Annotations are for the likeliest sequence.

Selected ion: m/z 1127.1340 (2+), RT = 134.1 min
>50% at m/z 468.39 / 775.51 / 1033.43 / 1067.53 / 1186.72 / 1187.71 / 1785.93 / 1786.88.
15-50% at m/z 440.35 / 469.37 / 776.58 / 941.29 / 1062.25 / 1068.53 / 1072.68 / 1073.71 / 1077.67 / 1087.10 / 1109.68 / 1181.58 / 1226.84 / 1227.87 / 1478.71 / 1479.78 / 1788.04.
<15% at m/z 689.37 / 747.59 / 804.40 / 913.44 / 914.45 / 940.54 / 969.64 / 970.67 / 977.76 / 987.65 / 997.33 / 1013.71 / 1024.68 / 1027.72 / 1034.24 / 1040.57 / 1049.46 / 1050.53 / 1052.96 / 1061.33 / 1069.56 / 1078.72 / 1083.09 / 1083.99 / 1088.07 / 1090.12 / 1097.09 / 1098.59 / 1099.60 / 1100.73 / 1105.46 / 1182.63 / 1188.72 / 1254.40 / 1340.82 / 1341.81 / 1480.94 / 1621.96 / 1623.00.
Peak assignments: 913.44 (y9) | 1067.53 (y11) | 1181.58 (y12) | 1478.71 (y15) | 1785.93 (y18) | 468.39 (b4) | 775.51 (b7) | 1072.68 (b10) | 1186.72 (b11) | 1340.82 (b13) | 1621.96 (b16) | 940.54 (b18^2) | 1049.46 (y11-18) | 1050.53 (y11-17) | 440.35 (a4) | 747.59 (a7) | 469.37 (b4 isotope) | 776.58 (b7 isotope) | 914.45 (y9 isotope) | 1068.53 (y11 isotope) | 1073.71 (b10 isotope) | 1182.63 (y12 isotope) | 1187.71 (b11 isotope) | 1479.78 (y15 isotope) | 1623.00 (b16 isotope) | 1786.88 (y18 isotope)
First choice: RVLVPPLPSLNPGPALEEGQGL (probable)
PTMs: none | Monoisotopic mass: 2252.2529 Da | From protein: Nectin-4 (NECTIN4, Q96NY8) | Species: Homo sapiens | Measured neutral mass: 2252.253 Da | Residues the ladder does not order: R1-V4, P5-L7, P8-L10, P12-G13, P14-L16, G19-L22

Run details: Derived from Homo sapiens. Recorded for this sample: method: Orbitrap Fusion Lumos, chymotrypsin digest, CID. The peptides result from digestion with chymotrypsin. Which fragmentation method? CID. MS2 resolution: low (0.5 m/z tolerance).